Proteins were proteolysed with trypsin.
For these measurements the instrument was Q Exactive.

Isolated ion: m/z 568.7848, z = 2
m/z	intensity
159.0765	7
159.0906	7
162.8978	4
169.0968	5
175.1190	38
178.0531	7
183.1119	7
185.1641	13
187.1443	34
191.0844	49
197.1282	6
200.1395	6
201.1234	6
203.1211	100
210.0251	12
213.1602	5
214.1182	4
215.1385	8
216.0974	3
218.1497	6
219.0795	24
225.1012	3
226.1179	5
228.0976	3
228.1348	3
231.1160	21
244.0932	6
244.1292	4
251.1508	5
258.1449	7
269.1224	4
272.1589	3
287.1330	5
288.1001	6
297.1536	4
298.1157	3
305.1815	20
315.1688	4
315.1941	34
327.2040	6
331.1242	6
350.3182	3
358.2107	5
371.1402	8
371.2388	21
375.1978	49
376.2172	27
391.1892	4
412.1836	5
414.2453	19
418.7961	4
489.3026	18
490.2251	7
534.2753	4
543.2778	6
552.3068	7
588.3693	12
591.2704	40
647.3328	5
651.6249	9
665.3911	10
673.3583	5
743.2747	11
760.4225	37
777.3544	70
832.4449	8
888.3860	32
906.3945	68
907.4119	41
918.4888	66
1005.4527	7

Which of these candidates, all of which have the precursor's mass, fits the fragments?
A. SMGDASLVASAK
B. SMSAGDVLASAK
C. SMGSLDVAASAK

B, SMSAGDVLASAK. Ion matches (b and y): 6 for A, 8 for B and 5 for C.

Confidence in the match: 0.99
Explained peaks: 191.0844: a_2+, 200.1395: y_2-H2O+, 201.1234: y_2-NH3+, 216.0974: internal SAG, 218.1497: y_2+, 219.0795: b_2+, 244.0932: internal AGD, 272.1589: internal LAS, 288.1001: b_3-H2O+, 305.1815: y_3+, 331.1242: internal SAGD, 358.2107: y_4-H2O+, 376.2172: y_4+, 489.3026: y_5+, 588.3693: y_6+, 760.4225: y_8+, 918.4888: y_10+